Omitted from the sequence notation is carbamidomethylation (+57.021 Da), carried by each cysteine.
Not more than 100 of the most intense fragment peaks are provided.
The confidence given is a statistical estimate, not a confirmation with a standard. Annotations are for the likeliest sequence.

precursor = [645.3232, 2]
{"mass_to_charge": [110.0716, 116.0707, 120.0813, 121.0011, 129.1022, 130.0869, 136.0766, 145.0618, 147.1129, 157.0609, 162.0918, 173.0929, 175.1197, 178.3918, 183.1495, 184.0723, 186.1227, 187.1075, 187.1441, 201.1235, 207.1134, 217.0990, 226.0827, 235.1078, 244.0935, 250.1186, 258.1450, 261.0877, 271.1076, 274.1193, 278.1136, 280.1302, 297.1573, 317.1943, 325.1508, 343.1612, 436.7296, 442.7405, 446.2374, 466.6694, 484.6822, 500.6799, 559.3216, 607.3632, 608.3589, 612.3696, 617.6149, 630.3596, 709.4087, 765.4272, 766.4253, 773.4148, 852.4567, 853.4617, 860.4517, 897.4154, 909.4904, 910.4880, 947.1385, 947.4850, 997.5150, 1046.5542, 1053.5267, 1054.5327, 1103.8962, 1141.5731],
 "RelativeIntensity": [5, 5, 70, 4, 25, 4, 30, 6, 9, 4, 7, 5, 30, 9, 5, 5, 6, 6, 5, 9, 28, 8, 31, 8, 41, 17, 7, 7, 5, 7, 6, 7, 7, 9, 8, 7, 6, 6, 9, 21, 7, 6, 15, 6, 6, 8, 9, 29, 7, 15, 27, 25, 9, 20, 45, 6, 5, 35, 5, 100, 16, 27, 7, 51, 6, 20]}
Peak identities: y_1 +R (175.1197); y_3 +AA (317.1943); y_4 +E (446.2374); y_5 +L (559.3216); y_6 +A (630.3596); y_7 +E[Methyl] (773.4148); y_8 +S (860.4517); y_9 +S (947.4850); y_10 +V (1046.5542); b_2 +EN (244.0935); b_3 +V (343.1612); b_2-18 (226.0827); b_3-18 (325.1508)
Top candidate: ENVSSE[Methyl]ALEAAR (good)
Chemical formula: C52H88N16O22 | Calculated monoisotopic mass: 1288.6259 Da | Precursor mass error: +4.6 ppm | Explained intensity: 37% | Bonds covered: 9 of 11 | Precursor neutral mass: 1288.632 Da | Order not shown by the fragments: E1-N2

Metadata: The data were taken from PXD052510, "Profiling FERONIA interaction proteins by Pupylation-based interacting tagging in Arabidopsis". Species of origin: Arabidopsis thaliana. The sample: strain: Col-0; extract: anti-FLAG immunoprecipitation of pupylated proteins. Enzyme: trypsin. Fragmentation: HCD; instrument: Orbitrap Fusion Lumos.